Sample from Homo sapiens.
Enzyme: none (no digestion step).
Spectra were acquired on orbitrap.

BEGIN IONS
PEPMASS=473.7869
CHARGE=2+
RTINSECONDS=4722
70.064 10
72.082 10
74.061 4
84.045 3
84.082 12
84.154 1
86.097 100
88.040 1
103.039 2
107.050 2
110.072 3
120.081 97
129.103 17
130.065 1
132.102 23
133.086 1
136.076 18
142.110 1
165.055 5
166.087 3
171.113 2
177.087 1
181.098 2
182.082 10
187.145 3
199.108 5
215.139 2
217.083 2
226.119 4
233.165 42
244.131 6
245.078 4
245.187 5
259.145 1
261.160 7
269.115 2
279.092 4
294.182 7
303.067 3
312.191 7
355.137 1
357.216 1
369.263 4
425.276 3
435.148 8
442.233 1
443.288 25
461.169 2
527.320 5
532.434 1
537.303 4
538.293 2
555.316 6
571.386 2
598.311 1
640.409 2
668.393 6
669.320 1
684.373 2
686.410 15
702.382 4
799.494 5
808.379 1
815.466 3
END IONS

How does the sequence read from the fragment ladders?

From precursor m/z 473.7869 and charge 2+, the neutral mass comes to 945.559 Da.

The y series goes from the C-terminus, and its starting value is water plus a proton (19.018):
y1 132.102: +113.084 = L/I
y2 245.187: +113.085 = L/I
y4 443.288: +198.101 = a gap consistent with P + T
y5 571.386: +128.098 = K
y6 686.410: +115.024 = D
y7 799.494: +113.084 = L/I
How far from the last y ion to MH+? 147.07 = F

b ladder, starting at 1.007 for a proton, read from the N-terminus:
b2 261.160: +260.153 = a gap consistent with F + L/I
b(n) 702.382: +441.222 = residues not identified by this step
b(n) 815.466: +113.084 = L/I
Between the last b ion and the whole peptide (MH+ - H2O): 113.09 = L/I

Combined: FLDK(198.101 Da)LL. These steps give only the mass of each gap. Read L as L or I.

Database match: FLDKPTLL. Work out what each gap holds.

Gap 198.101 -> PT (198.100)
Whole peptide: calculated 945.554 Da, measured 945.559.

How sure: high, 99%
Peak identities: immonium P at 70.064 | immonium T at 74.061 | immonium K-NH3 at 84.082 | immonium L/I at 86.097 | immonium D at 88.040 | immonium F at 120.081 | y1 at 132.102 | PT-CO internal at 171.113 | PT-H2O internal at 181.098 | TL-CO internal at 187.145 | PT internal at 199.108 | TL internal at 215.139 | a2 at 233.165 | b4-NH3++ at 244.131 | y2 at 245.187 | b2 at 261.160 | PTL-H2O internal at 294.182 | PTL internal at 312.191 | LDK internal at 357.216 | y4-H2O at 425.276 | DKPT internal at 442.233 | y4 at 443.288 | y5 at 571.386 | y6-H2O at 668.393 | b6-H2O at 684.373 | y6 at 686.410 | b6 at 702.382 | y7 at 799.494 | b7 at 815.466